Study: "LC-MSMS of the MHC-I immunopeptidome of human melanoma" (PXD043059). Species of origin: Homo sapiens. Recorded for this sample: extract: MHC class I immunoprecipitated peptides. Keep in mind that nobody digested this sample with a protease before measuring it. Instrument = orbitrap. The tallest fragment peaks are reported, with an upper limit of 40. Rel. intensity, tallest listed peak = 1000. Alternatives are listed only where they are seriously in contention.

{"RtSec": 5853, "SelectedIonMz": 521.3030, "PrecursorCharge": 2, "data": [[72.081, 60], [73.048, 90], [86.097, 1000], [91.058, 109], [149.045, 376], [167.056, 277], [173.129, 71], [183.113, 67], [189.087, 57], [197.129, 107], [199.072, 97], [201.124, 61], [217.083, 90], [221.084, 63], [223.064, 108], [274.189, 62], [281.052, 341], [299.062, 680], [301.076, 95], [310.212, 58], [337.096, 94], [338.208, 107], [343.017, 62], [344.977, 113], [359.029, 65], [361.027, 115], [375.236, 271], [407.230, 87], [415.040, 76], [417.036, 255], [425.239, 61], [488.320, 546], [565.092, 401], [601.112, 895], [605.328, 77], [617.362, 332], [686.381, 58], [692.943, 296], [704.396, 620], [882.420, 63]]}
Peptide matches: {"(-17.03)-QLLSEITRV": "near certain"}
Modified residues: cyclisation to pyroglutamate on the N-terminus
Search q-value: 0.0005
Species: Homo sapiens
Precursor neutral mass: 1040.591 Da
Peak identities:
  72.081 immonium V
  86.097 immonium L/I
  197.129 a2
  274.189 y2
  310.212 a3
  338.208 b3
  375.236 y3
  407.230 b4-H2O
  425.239 b4
  488.320 y4
  617.362 y5
  686.381 y6-H2O
  704.396 y6